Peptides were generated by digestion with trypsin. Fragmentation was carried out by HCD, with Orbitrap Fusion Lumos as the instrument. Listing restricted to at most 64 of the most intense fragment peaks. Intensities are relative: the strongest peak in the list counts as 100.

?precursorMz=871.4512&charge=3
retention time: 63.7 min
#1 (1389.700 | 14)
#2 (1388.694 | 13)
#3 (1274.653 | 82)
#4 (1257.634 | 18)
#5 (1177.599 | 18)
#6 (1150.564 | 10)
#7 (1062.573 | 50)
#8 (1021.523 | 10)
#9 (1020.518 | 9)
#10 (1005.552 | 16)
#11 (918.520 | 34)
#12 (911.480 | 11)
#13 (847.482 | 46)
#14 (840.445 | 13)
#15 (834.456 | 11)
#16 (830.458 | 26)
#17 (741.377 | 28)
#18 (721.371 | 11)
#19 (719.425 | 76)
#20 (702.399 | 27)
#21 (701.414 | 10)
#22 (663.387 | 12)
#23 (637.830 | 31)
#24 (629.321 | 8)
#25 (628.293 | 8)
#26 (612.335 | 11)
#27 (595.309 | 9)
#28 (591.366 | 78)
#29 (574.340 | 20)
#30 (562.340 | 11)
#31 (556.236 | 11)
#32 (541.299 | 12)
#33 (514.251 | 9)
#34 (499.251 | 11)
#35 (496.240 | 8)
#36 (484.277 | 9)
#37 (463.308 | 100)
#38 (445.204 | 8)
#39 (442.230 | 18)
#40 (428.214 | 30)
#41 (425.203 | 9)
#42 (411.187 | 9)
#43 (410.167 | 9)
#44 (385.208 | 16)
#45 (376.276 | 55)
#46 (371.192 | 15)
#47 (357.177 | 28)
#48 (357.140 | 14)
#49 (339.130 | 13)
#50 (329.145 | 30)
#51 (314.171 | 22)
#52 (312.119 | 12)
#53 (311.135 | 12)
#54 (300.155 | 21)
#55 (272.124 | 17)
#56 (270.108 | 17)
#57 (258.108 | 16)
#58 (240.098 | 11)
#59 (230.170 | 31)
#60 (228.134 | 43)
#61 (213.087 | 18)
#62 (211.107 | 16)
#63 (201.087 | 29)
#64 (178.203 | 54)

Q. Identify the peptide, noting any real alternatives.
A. VQEAIAEVAAELNPDGSAQQQSK(+229.16) (99%)

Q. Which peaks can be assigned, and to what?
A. 201.087 EA internal, 211.107 b2-NH3+, 213.087 PD internal, 228.134 b2+, 230.170 cleaved tag, 240.098 QE-H2O internal, 258.108 QE internal, 270.108 PDG internal, 272.124 AAE internal, 300.155 AEV internal, 311.135 QEA-H2O internal, 314.171 EAI internal, 329.145 QEA internal, 357.140 PDGS internal, 357.177 b3+, 371.192 AEVA internal, 376.276 y1+, 385.208 EAIA internal, 411.187 b4-NH3+, 428.214 b4+, 442.230 QEAI internal, 463.308 y2+, 541.299 b5+, 556.236 PDGSAQ internal, 574.340 y3-NH3+, 591.366 y3+, 595.309 b6-NH3+, 612.335 b6+, 629.321 y10-NH3++, 637.830 y10++, 701.414 y4-H2O+, 702.399 y4-NH3+, 719.425 y4+, 741.377 b7+, 830.458 y5-NH3+, 840.445 b8+, 847.482 y5+, 911.480 b9+, 918.520 y6+, 1005.552 y7+, 1062.573 y8+, 1177.599 y9+, 1257.634 y10-NH3+, 1274.653 y10+, 1388.694 y11+, 1389.700 y11+ isotope

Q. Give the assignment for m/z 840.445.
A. At m/z 840.445 the ion is b8+, which denotes the first 8 residues (VQEAIAEV), charge 1+.

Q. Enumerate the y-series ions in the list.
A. y1, y2, y3, y4, y5, y6, y7, y8, y9, y10 and y11.

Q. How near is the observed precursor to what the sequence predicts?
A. Against the calculated m/z of 871.4504, the error is +1.0 ppm.

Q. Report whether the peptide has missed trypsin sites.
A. No missed cleavages.